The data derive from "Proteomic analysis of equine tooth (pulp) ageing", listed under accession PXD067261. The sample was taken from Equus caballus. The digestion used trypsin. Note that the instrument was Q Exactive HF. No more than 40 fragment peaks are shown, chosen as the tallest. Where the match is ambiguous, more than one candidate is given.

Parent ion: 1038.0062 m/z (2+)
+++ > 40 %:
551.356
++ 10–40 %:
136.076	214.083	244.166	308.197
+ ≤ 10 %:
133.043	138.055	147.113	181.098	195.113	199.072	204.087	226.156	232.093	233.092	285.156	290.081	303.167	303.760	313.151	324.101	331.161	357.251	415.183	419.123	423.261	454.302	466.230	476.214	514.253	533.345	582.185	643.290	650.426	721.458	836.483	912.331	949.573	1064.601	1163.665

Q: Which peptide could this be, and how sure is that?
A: SGSVYC[Carbamidomethyl]EEVDIDAVPPLPK
Confidence: 99%

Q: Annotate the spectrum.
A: immonium C(cam) = 133.043, immonium Y = 136.076, y1 = 147.113, int(PP) = 195.113, b3-H2O = 214.083, y2-H2O = 226.156, b3 = 232.093, y2 = 244.166, int(C[Carbamidomethyl]E) = 290.081, a4 = 303.167, int(PPL) = 308.197, b4-H2O = 313.151, int(YC[Carbamidomethyl]) = 324.101, b4 = 331.161, y3 = 357.251, int(DIDA) = 415.183, int(C[Carbamidomethyl]EE) = 419.123, y4 = 454.302, b5-H2O = 476.214, y5 = 551.356, int(YC[Carbamidomethyl]EE) = 582.185, y6 = 650.426, y7 = 721.458, y8 = 836.483, b8 = 912.331, y9 = 949.573, y10 = 1064.601, y11 = 1163.665

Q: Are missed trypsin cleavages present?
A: Missed cleavages: none.

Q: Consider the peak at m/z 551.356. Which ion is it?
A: At m/z 551.356: y5, corresponding to the last 5 residues (PPLPK), charge 1+.